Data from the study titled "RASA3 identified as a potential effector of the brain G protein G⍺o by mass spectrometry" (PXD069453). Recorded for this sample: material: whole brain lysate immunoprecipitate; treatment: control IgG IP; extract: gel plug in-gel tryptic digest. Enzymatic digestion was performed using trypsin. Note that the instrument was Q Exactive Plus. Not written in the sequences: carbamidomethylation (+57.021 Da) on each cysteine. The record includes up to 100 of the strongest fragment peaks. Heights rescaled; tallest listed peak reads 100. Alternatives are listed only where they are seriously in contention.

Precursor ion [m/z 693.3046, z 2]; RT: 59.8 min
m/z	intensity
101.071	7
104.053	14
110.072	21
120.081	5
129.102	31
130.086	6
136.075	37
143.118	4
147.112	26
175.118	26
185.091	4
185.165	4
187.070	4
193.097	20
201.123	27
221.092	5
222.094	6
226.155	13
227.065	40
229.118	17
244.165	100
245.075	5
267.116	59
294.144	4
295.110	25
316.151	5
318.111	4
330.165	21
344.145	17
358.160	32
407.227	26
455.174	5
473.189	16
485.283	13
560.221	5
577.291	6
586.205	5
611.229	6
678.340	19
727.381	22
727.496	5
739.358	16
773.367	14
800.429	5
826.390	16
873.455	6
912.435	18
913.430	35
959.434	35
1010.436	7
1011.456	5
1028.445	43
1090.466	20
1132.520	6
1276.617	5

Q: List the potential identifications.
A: [Acetyl]-SDLDSSSSSAYPK
Conf.: 0.99
Runners-up: none

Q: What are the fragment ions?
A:
129.102 y1-H2O
130.086 y1-NH3
136.075 imm(Y)
147.112 y1
201.123 int DL-CO
226.155 y2-H2O
227.065 b2-H2O
229.118 int DL
244.165 y2
245.075 b2
316.151 int LDS
330.165 a3
344.145 int DLD
358.160 b3
407.227 y3
455.174 b4-H2O
473.189 b4
560.221 b5
739.358 y7
826.390 y8
913.430 y9
1010.436 y10-H2O
1028.445 y10

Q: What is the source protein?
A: ATP-dependent 6-phosphofructokinase, platelet type (Pfkp, Q9WUA3), residues 2 to 14.

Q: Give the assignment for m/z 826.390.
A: Peak at m/z 826.390, assigned y8: the last 8 residues (SSSSAYPK), charge 1+.